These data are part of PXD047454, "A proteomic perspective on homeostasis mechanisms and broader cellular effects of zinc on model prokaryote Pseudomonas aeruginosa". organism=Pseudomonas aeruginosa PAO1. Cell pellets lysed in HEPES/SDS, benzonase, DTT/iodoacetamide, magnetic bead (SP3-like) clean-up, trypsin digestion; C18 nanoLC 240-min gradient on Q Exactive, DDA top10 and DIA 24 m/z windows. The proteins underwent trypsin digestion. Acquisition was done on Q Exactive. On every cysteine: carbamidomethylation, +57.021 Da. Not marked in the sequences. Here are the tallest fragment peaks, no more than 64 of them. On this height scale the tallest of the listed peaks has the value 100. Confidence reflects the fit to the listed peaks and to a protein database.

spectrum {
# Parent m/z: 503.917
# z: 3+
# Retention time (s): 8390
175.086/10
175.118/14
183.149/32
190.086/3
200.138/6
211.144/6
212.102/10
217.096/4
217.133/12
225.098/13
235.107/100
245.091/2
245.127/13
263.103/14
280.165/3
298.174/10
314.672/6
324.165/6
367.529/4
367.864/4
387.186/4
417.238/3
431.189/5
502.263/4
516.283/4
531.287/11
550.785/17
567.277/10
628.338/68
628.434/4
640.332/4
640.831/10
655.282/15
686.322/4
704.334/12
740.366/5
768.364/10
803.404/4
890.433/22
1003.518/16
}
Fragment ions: 567.277: y_4; 704.334: y_5; 803.404: y_6; 890.433: y_7; 1003.518: y_8; 502.263: y_8^2; 550.785: y_9^2; 367.529: y_9^3; 263.103: b_2; 387.186: y_3-17; 686.322: y_5-18; 245.091: b_2-18; 235.107: a_2; 183.149: PL-28 internal; 211.144: PL internal; 217.133: FP-28 internal; 245.127: FP internal; 280.165: PLS-18 internal; 298.174: PLS internal; 324.165: SVH internal; 367.864: y_9^3 13C
Proposed peptide: DFFPLSVHYQEK (very high)
Calculated mass: 1508.7300 Da
Cleavages seen: 7 of 11
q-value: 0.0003
From protein: Polyribonucleotide nucleotidyltransferase (pnp, Q9HV59)
Measured neutral mass: 1508.729 Da
Probable second peptide in the scan: SHPFEGILPNLER, charge 3, m/z 503.60; its peaks: 175.118: y_1; 225.098: b_2; 531.287: y_4; 628.338: y_5; 655.282: b_6; 768.364: b_7